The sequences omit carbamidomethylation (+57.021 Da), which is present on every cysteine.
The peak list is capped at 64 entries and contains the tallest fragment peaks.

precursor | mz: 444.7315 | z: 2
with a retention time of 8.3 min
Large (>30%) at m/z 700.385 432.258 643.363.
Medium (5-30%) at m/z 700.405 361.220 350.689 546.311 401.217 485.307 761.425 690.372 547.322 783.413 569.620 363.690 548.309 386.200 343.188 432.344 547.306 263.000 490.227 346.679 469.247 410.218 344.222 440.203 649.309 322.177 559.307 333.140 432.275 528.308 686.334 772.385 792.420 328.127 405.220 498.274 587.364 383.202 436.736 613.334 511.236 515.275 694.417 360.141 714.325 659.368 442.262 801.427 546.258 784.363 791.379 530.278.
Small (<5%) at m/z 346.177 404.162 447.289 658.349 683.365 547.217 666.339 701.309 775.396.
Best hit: STGPNASVR (0.95)
Precursor error: +2.6 ppm; Backbone bonds with an ion: 5 of 8; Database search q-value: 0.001; Order taken from the database: P4-N5, S7-R9
Assignments: 700.385 = y7 | 432.258 = y4 | 643.363 = y6 | 361.220 = y3 | 350.689 = y7++ | 401.217 = y8++ | 783.413 = y8-H2O | 469.247 = int. PNASV | 322.177 = y6++ | 801.427 = y8

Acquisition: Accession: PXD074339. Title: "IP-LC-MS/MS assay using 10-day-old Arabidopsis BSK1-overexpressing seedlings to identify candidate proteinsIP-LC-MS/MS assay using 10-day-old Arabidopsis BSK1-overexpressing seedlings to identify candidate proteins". The sample was sourced from Arabidopsis thaliana. Recorded for this sample: material: seedlings; time: 10 days; extract: anti-GFP immunoprecipitation. Protease for the digest: trypsin. Recorded with CID fragmentation (instrument: timsTOF Pro).